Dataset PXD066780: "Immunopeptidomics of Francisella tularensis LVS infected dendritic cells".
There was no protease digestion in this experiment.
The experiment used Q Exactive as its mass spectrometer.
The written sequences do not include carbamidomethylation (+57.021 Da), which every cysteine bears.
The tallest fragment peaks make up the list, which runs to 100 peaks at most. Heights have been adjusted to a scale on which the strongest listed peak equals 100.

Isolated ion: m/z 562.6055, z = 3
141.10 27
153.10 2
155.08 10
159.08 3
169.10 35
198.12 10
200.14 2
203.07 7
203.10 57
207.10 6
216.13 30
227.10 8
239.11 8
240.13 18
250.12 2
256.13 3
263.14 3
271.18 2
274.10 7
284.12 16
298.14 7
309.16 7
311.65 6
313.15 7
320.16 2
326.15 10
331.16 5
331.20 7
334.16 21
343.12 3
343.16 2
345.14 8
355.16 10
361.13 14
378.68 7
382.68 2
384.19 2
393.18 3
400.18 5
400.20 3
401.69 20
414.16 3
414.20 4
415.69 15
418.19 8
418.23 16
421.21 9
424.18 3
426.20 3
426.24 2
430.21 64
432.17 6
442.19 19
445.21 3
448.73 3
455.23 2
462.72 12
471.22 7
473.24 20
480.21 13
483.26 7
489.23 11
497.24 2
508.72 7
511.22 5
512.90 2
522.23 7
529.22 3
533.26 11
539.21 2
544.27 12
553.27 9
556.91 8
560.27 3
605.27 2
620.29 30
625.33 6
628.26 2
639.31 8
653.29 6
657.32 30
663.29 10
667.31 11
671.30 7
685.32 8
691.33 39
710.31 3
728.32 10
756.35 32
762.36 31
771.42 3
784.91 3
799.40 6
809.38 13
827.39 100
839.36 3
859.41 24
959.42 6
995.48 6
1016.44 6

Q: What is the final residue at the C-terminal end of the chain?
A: Serine, symbol S.

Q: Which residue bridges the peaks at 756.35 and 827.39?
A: Observed difference: 71.04. Matching residue: alanine (A). Residue mass: 71.04.

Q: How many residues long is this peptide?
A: Residue count: 18.

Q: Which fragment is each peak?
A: y2+ (203.10) | y3+ (331.20) | y4+ (418.23) | y5+ (533.26) | y6+ (620.29) | y7+ (691.33) | y8+ (762.36) | y9+ (859.41) | y9++ (430.21) | b2+ (155.08) | b3+ (284.12) | b4+ (355.16) | b5+ (483.26) | b7+ (685.32) | b7++ (343.16) | b8+ (756.35) | b8++ (378.68) | b9+ (827.39) | b9++ (414.20) | b10++ (462.72) | b11+ (995.48) | y9-H2O++ (421.21) | y14-H2O++ (657.32) | b6-NH3+ (553.27) | b7-H2O+ (667.31) | b7-H2O++ (334.16) | b9-H2O+ (809.38) | a3+ (256.13) | a9+ (799.40) | int. AP-CO (141.10) | int. AS (159.08) | int. AP (169.10) | int. KS-H2O (198.12) | int. AK (200.14) | int. SD (203.07) | int. KS (216.13) | int. PE (227.10) | int. AAP (240.13) | int. SDA (274.10) | int. PEA (298.14) | int. KSD-H2O (313.15) | int. KSD (331.16) | int. SDAA (345.14) | int. ASDS (361.13) | int. SDSK (418.19) | int. PEAK (426.24) | int. PAASD (442.19) | int. PAASDS (529.22)

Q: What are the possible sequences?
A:
- GPEAKSDAAPAASDSKPS (99%)